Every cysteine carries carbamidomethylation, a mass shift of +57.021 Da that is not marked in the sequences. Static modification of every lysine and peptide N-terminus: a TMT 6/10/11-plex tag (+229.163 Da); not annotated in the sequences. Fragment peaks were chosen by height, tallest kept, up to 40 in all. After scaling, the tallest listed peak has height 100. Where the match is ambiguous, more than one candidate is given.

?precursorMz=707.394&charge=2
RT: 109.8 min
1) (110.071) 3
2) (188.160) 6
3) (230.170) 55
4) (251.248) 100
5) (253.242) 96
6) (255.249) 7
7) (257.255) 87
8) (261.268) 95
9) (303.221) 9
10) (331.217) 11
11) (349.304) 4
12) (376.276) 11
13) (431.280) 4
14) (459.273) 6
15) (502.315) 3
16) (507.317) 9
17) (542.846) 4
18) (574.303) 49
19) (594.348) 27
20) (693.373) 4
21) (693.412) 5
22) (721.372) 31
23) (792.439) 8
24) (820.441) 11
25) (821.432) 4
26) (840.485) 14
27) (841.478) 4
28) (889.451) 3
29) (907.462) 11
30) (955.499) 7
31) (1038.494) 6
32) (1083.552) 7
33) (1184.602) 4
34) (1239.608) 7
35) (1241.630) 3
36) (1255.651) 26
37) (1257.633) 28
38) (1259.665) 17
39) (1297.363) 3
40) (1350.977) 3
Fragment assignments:
376.28,y1 +K
507.32,y2 +M
594.35,y3 +S
693.41,y4 +V
840.49,y5 +F
955.50,y6 +D
1083.55,y7 +Q
331.22,b1 +T
459.27,b2 +Q
574.30,b3 +D
721.37,b4 +F
820.44,b5 +V
907.46,b6 +S
889.45,b6-H2O
303.22,a1
431.28,a2
693.37,a4
230.17,tag ion
Suggested sequence: TQDFVSMK - 99%
Modifications: only the fixed ones
Calculated mass: 1412.7739 Da
Matched intensity: 35%
Bonds covered: 7 of 7
Order not fixed by the main ion series: none

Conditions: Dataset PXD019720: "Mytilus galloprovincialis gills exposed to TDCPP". Sample organism: Mytilus galloprovincialis. Sample conditions: run type: fraction series; material: gills; mixed conditions: control, solvent control (acetone) and TDCPP 10 µg/L at 7 and 28 days; extract: high pH reversed-phase peptide fraction; fraction: fraction 5. The digesting enzyme was trypsin. MS used: LTQ Orbitrap Elite.